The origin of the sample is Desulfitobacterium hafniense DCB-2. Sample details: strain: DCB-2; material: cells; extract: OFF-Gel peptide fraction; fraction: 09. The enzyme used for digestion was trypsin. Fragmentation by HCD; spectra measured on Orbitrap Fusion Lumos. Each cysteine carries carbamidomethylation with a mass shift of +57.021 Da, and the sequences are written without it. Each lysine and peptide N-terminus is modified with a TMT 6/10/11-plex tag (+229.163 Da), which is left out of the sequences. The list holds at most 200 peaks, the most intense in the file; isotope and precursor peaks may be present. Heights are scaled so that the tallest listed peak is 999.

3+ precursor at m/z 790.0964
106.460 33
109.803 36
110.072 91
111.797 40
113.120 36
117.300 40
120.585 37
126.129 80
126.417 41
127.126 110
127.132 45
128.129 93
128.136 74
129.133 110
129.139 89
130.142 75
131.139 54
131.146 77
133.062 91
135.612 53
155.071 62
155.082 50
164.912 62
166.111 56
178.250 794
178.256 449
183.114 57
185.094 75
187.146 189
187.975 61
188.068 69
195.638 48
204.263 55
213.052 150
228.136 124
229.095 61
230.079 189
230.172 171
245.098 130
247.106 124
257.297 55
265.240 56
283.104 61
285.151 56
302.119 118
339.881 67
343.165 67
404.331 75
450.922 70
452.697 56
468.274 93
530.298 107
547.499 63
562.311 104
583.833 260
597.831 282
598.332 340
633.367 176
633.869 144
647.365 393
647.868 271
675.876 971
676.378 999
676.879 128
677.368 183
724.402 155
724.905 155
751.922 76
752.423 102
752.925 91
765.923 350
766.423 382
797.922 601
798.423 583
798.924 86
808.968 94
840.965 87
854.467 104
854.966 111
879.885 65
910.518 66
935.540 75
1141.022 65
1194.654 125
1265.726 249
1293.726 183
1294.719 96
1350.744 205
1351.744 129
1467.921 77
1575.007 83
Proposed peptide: IHRPSDTSAVGPM[+15.9949]LVTTLNN
Confidence in the match: firm
Modified residues: oxidation on M13; Elemental formula: C98[13C]4H171N28[15N]O33S; Theoretical neutral mass: 2367.2419 Da; Explained intensity: 60%; From protein: Urocanate reductase (Dhaf_4309, B8FUP4); Residues: 161-180; Species: Desulfitobacterium hafniense; Order not fixed by the main ion series: I1-D6, T7-S8, V15-L18
Annotation:
ion	m/z
b11²⁺ iso1	676.378
b11²⁺	675.876
b13²⁺	797.922
b13²⁺ iso1	798.423
b10²⁺	647.365
b9²⁺ iso1	598.332
b9²⁺	597.831
b10²⁺ iso1	647.868
a10	1265.726
b11	1350.744
y2-NH3	230.079
b10	1293.726
intact tag	230.172
b12²⁺ iso1	724.905
b12²⁺	724.402
b11 iso1	1351.744
b11²⁺ iso2	676.879
b9	1194.654
y2	247.106
int. AVG	228.136
int. GPM[+15.9949]	302.119
b14²⁺ iso1	854.966
reporter ion	129.133
reporter ion	127.126
b14²⁺	854.467
b8²⁺	562.311
b10 iso1	1294.719
reporter ion	128.129
b6²⁺	468.274
y1	133.062
imm H	110.072
reporter ion	129.139
b13²⁺ iso2	798.924
reporter ion	126.129
reporter ion	131.146
b6	935.540
reporter ion	130.142
reporter ion	128.136
y3-NH3	343.165
y2-H2O	229.095
reporter ion	131.139
reporter ion	127.132